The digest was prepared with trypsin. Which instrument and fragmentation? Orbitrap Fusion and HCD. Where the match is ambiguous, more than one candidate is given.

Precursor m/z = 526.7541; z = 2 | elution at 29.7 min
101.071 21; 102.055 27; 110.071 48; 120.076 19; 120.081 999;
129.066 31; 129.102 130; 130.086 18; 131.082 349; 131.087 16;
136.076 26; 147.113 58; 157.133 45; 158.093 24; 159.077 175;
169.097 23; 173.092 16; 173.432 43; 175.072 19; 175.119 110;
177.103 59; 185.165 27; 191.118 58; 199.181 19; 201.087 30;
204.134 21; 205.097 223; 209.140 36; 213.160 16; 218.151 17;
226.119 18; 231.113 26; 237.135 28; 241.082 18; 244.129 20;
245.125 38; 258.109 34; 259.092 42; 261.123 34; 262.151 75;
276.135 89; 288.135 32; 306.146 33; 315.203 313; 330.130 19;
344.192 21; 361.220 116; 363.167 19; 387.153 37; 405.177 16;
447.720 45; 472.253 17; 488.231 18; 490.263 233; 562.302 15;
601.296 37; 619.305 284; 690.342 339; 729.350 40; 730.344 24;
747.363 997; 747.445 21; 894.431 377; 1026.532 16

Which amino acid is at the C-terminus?
Arginine [R].

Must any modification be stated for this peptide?
No reportable modification.

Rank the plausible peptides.
1. SAFGAEEVSR	near certain, 99%

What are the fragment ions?
y1 175.119, y2 262.151, y3 361.220, y4 490.263, y5 619.305, y6 690.342, y7 747.363, y8 894.431, y8²⁺ 447.720, b2 159.077, b3 306.146, b4 363.167, y1-NH3 158.093, y2-NH3 245.125, y3-NH3 344.192, y4-H2O 472.253, y5-H2O 601.296, y7-H2O 729.350, y7-NH3 730.344, b3-H2O 288.135, a2 131.082, int. GA-CO 101.071, int. GA 129.066, int. AE-CO 173.092, int. FG-CO 177.103, int. AE 201.087, int. FG 205.097, int. EE-H2O 241.082, int. GAE 258.109, int. EE 259.092, int. AFG 276.135, int. AEE 330.130, int. GAEE 387.153, int. FGAE 405.177, immonium E 102.055, immonium F 120.081

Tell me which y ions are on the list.
y1, y2, y3, y4, y5, y6, y7 and y8.

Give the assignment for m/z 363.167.
The ion b4 accounts for m/z 363.167: the first 4 residues (SAFG), charge 1+.

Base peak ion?
The ion immonium F gives the peak at m/z 120.081; it corresponds to the immonium ion of phenylalanine.

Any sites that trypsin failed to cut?
Zero.